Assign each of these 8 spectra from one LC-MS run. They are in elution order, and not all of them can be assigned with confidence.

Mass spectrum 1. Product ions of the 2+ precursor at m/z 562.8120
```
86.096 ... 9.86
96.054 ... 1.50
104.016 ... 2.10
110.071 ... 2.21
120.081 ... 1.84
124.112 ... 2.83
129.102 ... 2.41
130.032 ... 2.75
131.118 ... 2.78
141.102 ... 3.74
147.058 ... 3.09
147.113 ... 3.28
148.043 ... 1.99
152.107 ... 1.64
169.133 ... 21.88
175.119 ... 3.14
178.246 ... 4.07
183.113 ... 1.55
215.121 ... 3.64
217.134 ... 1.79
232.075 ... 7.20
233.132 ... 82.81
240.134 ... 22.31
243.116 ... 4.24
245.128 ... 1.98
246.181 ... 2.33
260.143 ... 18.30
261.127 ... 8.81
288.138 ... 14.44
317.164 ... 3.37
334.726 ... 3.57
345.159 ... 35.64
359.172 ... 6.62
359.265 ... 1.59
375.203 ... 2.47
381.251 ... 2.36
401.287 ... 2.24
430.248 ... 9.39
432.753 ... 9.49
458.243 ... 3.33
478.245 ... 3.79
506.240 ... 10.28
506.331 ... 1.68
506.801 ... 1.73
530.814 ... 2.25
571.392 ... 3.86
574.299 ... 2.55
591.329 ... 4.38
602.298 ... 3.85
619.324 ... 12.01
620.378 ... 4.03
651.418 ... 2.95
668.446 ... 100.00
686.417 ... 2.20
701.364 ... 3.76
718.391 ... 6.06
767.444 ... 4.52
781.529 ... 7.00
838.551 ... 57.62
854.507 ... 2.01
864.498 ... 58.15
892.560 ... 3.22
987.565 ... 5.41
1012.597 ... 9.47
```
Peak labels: 147.113 is y1, 246.181 is y2, 359.265 is y3, 506.331 is y4, 620.378 is y5, 767.444 is y6, 864.498 is y7, 432.753 is y7²⁺, 261.127 is b2, 129.102 is y1-H2O, 243.116 is b2-H2O, 233.132 is a2, 530.814 is prec-CH4SO²⁺, 359.172 is internal PFN, 375.203 is internal NFL, 506.240 is internal PFNF, 619.324 is internal PFNFL, 718.391 is internal PFNFLV, 86.096 is L/I immonium, 120.081 is F immonium
Candidates, best first:
  M(ox)IPFNFLVK [99%]

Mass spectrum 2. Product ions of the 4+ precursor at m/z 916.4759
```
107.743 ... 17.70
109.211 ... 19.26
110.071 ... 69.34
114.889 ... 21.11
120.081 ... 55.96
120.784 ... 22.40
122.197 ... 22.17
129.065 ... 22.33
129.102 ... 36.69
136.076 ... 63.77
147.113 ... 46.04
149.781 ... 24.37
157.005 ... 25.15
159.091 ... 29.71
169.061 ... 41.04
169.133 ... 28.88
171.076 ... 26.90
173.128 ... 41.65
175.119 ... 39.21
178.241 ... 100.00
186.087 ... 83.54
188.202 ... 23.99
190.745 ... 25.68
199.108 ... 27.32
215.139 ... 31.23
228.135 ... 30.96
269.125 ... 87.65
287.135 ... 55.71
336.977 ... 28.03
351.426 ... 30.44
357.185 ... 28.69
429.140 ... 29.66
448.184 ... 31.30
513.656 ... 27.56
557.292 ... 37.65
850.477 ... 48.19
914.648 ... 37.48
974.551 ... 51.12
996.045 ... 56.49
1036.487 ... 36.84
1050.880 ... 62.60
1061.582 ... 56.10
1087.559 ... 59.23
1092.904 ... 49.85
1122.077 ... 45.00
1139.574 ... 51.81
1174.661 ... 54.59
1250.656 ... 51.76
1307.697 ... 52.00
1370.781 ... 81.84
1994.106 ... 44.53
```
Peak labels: 147.113 is y1, 974.551 is y8, 1061.582 is y9, 1174.661 is y10, 1370.781 is y12, 996.045 is y18²⁺, 1250.656 is y22²⁺, 1092.904 is y29³⁺, 186.087 is b2, 287.135 is b3, 129.102 is y1-H2O, 169.061 is b2-NH3, 269.125 is b3-H2O, 228.135 is internal VQ, 110.071 is H immonium, 120.081 is F immonium, 136.076 is Y immonium
Candidates, best first:
  GQTVQSFETALFSM(ox)KPGEISHPVLSPFGYHIIK as its M+1 isotope [90%]

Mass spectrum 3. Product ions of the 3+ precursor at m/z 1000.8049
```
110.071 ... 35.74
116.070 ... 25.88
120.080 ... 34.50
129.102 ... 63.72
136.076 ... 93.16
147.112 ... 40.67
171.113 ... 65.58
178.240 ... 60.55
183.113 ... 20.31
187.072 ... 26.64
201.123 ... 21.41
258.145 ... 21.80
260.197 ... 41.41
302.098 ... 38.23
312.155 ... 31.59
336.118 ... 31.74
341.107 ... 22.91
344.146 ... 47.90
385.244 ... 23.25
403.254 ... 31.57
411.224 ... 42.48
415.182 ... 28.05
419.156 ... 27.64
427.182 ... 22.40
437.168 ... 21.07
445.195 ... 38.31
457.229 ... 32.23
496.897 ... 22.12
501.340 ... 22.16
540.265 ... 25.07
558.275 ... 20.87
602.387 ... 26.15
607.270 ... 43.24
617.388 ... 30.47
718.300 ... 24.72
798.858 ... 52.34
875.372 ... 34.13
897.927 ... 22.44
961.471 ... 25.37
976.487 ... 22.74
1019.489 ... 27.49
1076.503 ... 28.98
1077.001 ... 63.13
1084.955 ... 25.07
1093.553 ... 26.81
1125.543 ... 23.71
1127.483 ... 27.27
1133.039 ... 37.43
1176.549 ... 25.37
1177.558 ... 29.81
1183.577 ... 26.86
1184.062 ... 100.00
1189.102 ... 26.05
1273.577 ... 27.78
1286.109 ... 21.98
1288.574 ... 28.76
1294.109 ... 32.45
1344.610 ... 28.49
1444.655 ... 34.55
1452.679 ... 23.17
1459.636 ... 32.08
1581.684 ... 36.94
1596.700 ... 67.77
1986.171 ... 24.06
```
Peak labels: 147.112 is y1, 260.197 is y2, 501.340 is y4, 602.387 is y5, 1581.684 is y13, 171.113 is b2, 415.182 is b4, 129.102 is y1-H2O, 718.300 is b7-H2O, 302.098 is internal GED, 336.118 is internal DGY, 344.146 is internal IDD, 437.168 is internal DGYT, 445.195 is internal TIDD, 457.229 is internal IDDI, 110.071 is H immonium, 136.076 is Y immonium
Candidates, best first:
  IGEDGYTIDDILIHDAHC(cam)EDDTLQLK as its M+1 isotope [90%]

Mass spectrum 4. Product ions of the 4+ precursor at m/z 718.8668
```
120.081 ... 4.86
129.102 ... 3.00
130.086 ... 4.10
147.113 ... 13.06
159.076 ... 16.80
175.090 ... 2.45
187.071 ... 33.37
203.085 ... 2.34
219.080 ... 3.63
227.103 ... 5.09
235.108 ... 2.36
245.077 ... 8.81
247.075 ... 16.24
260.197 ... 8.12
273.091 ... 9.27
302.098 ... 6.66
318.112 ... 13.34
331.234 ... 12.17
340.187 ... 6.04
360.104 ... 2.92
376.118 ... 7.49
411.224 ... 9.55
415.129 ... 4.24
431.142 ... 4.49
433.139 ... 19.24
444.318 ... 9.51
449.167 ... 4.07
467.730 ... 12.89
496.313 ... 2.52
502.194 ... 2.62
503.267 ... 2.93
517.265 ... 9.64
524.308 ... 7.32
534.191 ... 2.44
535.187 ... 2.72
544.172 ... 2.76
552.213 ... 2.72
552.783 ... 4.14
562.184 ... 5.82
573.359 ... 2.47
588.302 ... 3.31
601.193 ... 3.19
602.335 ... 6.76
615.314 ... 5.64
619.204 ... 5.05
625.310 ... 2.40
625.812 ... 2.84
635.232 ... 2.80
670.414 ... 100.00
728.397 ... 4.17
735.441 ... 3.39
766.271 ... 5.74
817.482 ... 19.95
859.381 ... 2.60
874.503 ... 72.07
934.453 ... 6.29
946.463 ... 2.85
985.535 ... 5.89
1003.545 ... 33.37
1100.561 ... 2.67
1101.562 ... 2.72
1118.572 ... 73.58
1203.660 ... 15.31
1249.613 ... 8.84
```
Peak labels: 147.113 is y1, 735.441 is y6, 1203.660 is y10, 602.335 is y10²⁺, 1100.561 is y19²⁺, 934.453 is b8, 467.730 is b8²⁺, 517.265 is b9²⁺, 552.783 is b10²⁺, 588.302 is b11²⁺, 129.102 is y1-H2O, 130.086 is y1-NH3, 120.081 is F immonium
Candidates, best first:
  LIHHN(deam)GFNVAAMSFEPEEIFAEIKK [65%]
  LIHHNGFN(deam)VAAMSFEPEEIFAEIKK [15%]

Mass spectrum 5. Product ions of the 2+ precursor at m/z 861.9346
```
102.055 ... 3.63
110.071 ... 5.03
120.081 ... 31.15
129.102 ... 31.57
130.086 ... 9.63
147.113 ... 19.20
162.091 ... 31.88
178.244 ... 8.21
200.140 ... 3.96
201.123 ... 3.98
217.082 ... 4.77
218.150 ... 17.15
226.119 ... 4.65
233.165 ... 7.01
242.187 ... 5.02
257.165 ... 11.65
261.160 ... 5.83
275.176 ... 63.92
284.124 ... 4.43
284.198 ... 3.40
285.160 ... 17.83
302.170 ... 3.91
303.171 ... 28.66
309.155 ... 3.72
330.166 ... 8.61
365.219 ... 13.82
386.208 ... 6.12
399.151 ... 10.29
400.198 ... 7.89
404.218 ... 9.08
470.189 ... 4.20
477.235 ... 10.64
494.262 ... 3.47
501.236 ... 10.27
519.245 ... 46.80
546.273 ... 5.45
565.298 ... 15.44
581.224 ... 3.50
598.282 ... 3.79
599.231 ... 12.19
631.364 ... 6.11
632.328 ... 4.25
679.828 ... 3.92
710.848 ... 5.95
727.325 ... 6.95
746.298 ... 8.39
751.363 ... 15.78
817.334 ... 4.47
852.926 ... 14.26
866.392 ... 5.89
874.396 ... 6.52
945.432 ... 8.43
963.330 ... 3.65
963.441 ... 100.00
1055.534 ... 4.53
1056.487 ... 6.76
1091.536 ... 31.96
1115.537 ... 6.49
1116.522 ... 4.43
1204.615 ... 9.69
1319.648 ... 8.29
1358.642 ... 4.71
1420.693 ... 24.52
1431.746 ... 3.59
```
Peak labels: 147.113 is y1, 218.150 is y2, 365.219 is y3, 494.262 is y4, 565.298 is y5, 751.363 is y7, 866.392 is y8, 963.441 is y9, 1091.536 is y10, 546.273 is y10²⁺, 1204.615 is y11, 1319.648 is y12, 1420.693 is y13, 710.848 is y13²⁺, 303.171 is b2, 404.218 is b3, 519.245 is b4, 632.328 is b5, 1358.642 is b12, 679.828 is b12²⁺, 129.102 is y1-H2O, 130.086 is y1-NH3, 200.140 is y2-H2O, 201.123 is y2-NH3, 477.235 is y4-NH3, 945.432 is y9-H2O, 285.160 is b2-H2O, 386.208 is b3-H2O, 501.236 is b4-H2O, 162.091 is a1, 275.176 is a2, 852.926 is prec-H2O²⁺, 217.082 is internal TD, 242.187 is internal IK, 284.124 is internal PDA, 330.166 is internal ITD, 399.151 is internal PDAD, 470.189 is internal PDADA, 599.231 is internal PDADAE, 102.055 is E immonium, 120.081 is F immonium
Candidates, best first:
  (ac)-FITDIKPDADAEFAK [90%]

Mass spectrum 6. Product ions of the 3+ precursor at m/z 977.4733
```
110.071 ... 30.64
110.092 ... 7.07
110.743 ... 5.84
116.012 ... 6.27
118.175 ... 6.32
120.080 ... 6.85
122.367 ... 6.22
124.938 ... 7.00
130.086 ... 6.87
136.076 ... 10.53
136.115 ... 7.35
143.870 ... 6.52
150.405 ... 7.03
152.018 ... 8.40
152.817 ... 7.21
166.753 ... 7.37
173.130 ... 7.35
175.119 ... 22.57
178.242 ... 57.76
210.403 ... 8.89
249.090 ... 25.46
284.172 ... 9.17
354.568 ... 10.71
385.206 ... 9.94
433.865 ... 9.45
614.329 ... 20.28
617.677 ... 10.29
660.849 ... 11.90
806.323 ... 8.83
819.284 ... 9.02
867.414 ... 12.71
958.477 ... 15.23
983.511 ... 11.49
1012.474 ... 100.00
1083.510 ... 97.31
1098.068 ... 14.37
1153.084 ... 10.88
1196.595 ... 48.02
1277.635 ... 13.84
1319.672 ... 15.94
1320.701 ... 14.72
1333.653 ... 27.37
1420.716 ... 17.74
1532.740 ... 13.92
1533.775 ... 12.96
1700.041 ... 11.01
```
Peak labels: 175.119 is y1, 614.329 is y4, 1012.474 is y8, 1083.510 is y9, 1196.595 is y10, 1333.653 is y11, 983.511 is y16²⁺, 249.090 is b2, 867.414 is b14²⁺, 1153.084 is y19-NH3²⁺, 1532.740 is b13-CH4SO, 110.071 is H immonium, 136.076 is Y immonium
Candidates, best first:
  M(ox)TETEQIDKYILDHIAPEGDYLYR as its M+1 isotope [90%]

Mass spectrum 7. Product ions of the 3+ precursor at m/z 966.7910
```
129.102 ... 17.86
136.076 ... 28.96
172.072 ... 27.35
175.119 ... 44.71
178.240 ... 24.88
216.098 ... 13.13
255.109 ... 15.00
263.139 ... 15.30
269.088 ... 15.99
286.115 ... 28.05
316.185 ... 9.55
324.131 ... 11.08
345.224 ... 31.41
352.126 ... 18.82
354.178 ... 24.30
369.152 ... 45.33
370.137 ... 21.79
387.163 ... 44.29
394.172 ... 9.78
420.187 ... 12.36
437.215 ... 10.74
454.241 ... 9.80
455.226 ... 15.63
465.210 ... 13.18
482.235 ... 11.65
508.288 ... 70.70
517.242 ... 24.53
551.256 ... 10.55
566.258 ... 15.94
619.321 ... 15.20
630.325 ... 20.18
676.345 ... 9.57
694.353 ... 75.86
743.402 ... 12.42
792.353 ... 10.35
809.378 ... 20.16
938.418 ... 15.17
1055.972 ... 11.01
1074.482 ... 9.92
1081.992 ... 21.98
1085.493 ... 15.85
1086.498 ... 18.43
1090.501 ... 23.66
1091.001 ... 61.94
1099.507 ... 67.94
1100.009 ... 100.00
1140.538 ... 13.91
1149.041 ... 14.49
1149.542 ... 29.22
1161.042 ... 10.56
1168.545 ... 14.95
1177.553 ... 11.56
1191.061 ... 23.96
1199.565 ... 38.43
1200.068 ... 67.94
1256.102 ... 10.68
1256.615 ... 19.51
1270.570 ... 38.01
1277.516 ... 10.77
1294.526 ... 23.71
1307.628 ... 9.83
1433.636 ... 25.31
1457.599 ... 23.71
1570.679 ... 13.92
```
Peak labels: 175.119 is y1, 345.224 is y3, 508.288 is y4, 694.353 is y6, 809.378 is y7, 938.418 is y8, 1085.493 is y9, 1100.009 is y19²⁺, 1149.542 is y20²⁺, 1200.068 is y21²⁺, 1256.615 is y22²⁺, 172.072 is b2, 286.115 is b3, 387.163 is b4, 619.321 is y5-H2O, 676.345 is y6-H2O, 792.353 is y7-NH3, 1091.001 is y19-H2O²⁺, 1140.538 is y20-H2O²⁺, 1191.061 is y21-H2O²⁺, 269.088 is b3-NH3, 369.152 is b4-H2O, 370.137 is b4-NH3, 482.235 is b5-H2O, 1199.565 is b12-NH3, 216.098 is internal NT, 316.185 is internal TIT, 354.178 is internal PAGQ, 420.187 is internal AGQY, 517.242 is internal PAGQY, 630.325 is internal PAGQYI, 136.076 is Y immonium, 1086.498 is y9+i
Candidates, best first:
  NGNTITVPAGQYILYGEFEDGEYGIR plus a sodium ion in place of a proton (+21.982 Da), site not determined [90%]

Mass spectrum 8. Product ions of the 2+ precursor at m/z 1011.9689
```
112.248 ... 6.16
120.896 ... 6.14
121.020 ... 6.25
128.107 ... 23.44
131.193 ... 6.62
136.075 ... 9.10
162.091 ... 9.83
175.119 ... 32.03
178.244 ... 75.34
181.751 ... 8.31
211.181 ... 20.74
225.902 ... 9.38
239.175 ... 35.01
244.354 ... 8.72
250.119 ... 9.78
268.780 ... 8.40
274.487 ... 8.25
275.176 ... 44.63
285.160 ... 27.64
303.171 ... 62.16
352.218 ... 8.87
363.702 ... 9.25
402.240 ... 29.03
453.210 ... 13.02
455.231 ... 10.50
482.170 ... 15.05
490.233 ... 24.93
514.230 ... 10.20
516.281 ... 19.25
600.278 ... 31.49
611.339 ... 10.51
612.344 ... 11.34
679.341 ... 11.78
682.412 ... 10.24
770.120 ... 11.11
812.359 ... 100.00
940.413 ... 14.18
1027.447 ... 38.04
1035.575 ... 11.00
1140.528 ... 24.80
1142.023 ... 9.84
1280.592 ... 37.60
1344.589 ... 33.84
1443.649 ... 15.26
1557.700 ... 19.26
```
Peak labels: 175.119 is y1, 453.210 is y3, 600.278 is y4, 812.359 is y6, 940.413 is y7, 1027.447 is y8, 514.230 is y8²⁺, 1140.528 is y9, 1344.589 is y11, 303.171 is b2, 402.240 is b3, 516.281 is b4, 679.341 is b5, 1280.592 is y11-CH4SO, 1443.649 is y12-CH4SO, 1557.700 is y13-CH4SO, 285.160 is b2-H2O, 128.107 is a1, 275.176 is a2, 482.170 is internal NYGM(ox), 136.075 is Y immonium
Candidates, best first:
  (ac)-LFVNYGM(ox)LSQPDFYDR [85%]

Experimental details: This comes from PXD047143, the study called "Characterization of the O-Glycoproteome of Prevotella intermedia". organism=Prevotella intermedia ATCC 25611 = DSM 20706. Recorded for this sample: strain: ATCC 25611. Peptides were generated by digestion with trypsin. Fragment spectra were generated by HCD and measured on Orbitrap Fusion Lumos.